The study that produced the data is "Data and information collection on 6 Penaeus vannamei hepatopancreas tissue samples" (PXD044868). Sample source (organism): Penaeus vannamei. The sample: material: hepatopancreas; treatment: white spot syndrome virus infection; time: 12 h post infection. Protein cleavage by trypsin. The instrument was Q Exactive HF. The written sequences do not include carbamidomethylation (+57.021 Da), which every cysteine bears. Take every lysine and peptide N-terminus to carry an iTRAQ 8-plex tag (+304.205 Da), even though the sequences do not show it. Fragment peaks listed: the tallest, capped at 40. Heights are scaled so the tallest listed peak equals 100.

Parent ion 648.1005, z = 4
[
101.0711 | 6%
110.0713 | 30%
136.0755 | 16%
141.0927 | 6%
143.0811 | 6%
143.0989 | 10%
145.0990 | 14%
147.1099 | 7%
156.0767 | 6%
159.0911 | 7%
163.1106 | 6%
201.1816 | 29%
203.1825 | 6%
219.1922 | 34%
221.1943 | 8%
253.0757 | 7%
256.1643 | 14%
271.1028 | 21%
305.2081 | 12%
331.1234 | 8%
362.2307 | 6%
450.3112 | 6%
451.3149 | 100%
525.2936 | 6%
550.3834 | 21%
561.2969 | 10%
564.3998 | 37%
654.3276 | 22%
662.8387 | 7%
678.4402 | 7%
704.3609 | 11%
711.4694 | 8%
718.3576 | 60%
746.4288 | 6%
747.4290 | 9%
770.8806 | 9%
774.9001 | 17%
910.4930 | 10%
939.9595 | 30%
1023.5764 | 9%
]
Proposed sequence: GYVERPDGEQITNDFLK
Probability: 0.99
Runners-up: none close
Chemical formula: C101[13C]14H181N29[15N]2O36; Monoisotopic mass: 2588.3696 Da; Mass error: +1.3 ppm; Share of listed intensity explained: 52%; Cleavages seen: 9 of 16; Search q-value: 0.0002; Protein's organism: Penaeus vannamei; Termini: one end was not made by the enzyme
Peaks accounted for: immonium Q (101.0711), immonium Y (136.0755), int(TND) (331.1234), b1 (362.2307), y1 (451.3149), b2 (525.2936), b7++ (561.2969), y2 (564.3998), b9++ (654.3276), y3 (711.4694), b10++ (718.3576), b11++ (774.9001), b14++ (939.9595), y6-H2O (1023.5764)